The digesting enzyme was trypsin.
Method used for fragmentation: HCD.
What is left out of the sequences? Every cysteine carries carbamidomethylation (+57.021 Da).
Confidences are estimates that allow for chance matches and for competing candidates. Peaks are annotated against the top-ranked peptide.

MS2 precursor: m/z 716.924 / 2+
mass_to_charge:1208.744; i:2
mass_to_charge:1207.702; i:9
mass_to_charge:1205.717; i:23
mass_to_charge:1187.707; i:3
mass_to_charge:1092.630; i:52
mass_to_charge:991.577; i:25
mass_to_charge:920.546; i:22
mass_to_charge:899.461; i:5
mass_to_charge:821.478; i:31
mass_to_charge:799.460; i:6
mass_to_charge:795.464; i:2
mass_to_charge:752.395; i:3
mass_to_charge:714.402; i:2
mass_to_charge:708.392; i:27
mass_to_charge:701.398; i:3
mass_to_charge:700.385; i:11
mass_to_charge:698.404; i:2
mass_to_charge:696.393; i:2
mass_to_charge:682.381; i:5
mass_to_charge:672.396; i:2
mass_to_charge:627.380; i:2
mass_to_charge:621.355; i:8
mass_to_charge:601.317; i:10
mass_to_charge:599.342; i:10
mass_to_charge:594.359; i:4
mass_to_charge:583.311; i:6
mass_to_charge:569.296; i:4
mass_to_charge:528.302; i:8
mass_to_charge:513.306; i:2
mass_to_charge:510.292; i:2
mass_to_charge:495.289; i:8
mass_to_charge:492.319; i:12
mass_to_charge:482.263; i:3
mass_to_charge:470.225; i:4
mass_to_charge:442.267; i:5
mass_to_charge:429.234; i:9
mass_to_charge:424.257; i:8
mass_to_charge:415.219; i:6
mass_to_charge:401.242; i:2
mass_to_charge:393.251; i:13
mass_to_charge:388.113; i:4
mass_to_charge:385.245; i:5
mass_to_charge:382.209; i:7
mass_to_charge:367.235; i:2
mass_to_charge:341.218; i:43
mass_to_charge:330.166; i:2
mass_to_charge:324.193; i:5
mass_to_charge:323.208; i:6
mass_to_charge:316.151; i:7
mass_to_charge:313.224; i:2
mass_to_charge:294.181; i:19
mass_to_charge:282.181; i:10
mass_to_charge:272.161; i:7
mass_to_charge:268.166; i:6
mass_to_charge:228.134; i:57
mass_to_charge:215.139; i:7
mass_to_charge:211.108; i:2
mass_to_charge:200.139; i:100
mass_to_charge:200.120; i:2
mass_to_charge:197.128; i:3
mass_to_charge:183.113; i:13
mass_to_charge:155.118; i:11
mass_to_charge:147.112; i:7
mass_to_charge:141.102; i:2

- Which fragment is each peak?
    147.112 y1+ +K
  294.181 y2+ +F
  393.251 y3+ +V
  492.319 y4+ +V
  621.355 y5+ +E
  708.392 y6+ +S
  821.478 y7+ +L
  920.546 y8+ +V
  991.577 y9+ +A
  1092.630 y10+ +T
  1205.717 y11+ +L
  228.134 b2+ +NL
  341.218 b3+ +L
  442.267 b4+ +T
  513.306 b5+ +A
  1187.707 y11-H2O+
  211.108 b2-NH3+
  323.208 b3-H2O+
  324.193 b3-NH3+
  424.257 b4-H2O+
  495.289 b5-H2O+
  594.359 b6-H2O+
  795.464 b8-NH3+
  200.139 a2+
  313.224 a3+
  197.128 internal LT-H2O
  215.139 internal LT
  272.161 internal TAV
  316.151 internal SEV
  330.166 internal LSE
  385.245 internal LTAV
  415.219 internal SEVV
  429.234 internal VLSE

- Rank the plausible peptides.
  1) NLLTAVLSEVVFK, probability 85%
2) NLITAVLSEVVFK, probability 10%